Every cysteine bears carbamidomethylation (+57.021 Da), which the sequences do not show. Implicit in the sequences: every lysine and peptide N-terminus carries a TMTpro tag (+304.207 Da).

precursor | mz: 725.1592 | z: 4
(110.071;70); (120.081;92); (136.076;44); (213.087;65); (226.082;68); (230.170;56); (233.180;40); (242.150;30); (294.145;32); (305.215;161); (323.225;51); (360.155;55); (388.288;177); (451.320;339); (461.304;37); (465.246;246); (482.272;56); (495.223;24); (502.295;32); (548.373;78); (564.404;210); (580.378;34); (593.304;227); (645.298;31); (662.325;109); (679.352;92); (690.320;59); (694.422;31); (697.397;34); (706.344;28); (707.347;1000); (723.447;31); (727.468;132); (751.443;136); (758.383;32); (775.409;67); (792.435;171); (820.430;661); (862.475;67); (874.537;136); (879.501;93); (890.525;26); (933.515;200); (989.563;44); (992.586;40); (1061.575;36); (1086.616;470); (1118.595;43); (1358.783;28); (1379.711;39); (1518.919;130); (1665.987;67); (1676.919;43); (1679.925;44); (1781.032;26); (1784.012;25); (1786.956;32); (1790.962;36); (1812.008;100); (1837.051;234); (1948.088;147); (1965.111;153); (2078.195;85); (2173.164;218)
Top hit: CQNILQGNFKPDFYLK
Match confidence: 0.99
Modifications: only the fixed ones
Monoisotopic mass: 2896.6091 Da
Error: -0.5 ppm
Cleavages seen: 15 of 15
Source protein: Cytokine-like nuclear factor N-PAC (Glyr1, Q5RKH0)
Position in protein: 485-500
Protein's organism: Rattus norvegicus
Explained peaks: {"y1": 451.320, "y2": 564.404, "y3": 727.468, "y4": 874.537, "y5": 989.563, "y6": 1086.616, "y7": 1518.919, "y8": 1665.987, "y9²⁺": 890.525, "y10": 1837.051, "y11": 1965.111, "y12": 2078.195, "b1": 465.246, "b2": 593.304, "b3": 707.347, "b4": 820.430, "b5": 933.515, "b6": 1061.575, "b7": 1118.595, "b9": 1379.711, "b10": 1812.008, "y7-NH3²⁺": 751.443, "y11-NH3": 1948.088, "b3-NH3": 690.320, "a3": 679.352, "a4": 792.435, "a10": 1784.012, "PD internal": 213.087, "LQ internal": 242.150, "PDF internal": 360.155, "FK internal": 580.378, "NFK internal": 694.422, "immonium F": 120.081, "immonium Y": 136.076, "whole tag": 305.215}

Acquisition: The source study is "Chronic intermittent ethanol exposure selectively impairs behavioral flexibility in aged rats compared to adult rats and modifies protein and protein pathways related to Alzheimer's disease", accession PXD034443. Organism of origin: Rattus norvegicus. Experimental condition: material: hippocampus; time: aged (70 weeks old at start); tmt mix: ethanol gavage and water gavage rats; fraction: 5. The digesting enzyme was trypsin. Instrument = Q Exactive HF.